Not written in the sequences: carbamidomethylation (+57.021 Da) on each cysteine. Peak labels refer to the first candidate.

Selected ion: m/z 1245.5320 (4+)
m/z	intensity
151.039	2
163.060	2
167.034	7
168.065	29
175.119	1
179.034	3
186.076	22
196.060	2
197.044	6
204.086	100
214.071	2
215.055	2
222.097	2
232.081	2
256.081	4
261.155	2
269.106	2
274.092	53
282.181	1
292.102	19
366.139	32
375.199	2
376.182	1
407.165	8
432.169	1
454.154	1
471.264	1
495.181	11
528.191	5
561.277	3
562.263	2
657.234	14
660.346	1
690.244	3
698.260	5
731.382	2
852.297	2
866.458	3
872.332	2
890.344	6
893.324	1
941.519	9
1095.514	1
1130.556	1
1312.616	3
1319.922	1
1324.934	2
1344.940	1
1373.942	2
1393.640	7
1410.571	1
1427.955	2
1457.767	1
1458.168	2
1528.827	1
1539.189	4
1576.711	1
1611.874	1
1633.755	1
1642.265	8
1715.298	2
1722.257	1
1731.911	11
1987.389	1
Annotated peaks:
  261.155 y3
  375.199 y4
  561.277 y5
  660.346 y6
  731.382 y7
  941.519 y9
  471.264 y9 2+
  1457.767 y14
  269.106 b2
  432.169 b3
  890.344 b7
  1410.571 b11
  872.332 b7-H2O
  168.065 HexNAc-2H2O
  186.076 HexNAc-H2O
  204.086 HexNAc
  274.092 NeuAc-H2O
  292.102 NeuAc
  366.139 HexHexNAc
  528.191 Hex2HexNAc
  657.234 HexHexNAcNeuAc
  1324.934 Y5 3+
  1642.265 Y1 2+
  1715.298 Y1+Fuc 2+
  282.181 PIA internal
ID: MHYDQSQPPYYN(HexNAc4Hex4Fuc1NeuAc1)VTAMNVPIAVWNGGK via the M+1 peak
Certainty: 0.90
Intensity explained: 74% | Cleavages seen: 11 of 26 | Neutral mass: 4978.099 Da (M+1 peak) | Residues the ladder does not order: M1-H2, D4-Q7, P8-Y11, N12-V13, T14-V18, P19-I20, G25-K27

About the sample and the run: Digestion was done with trypsin. Fragmentation was carried out by HCD.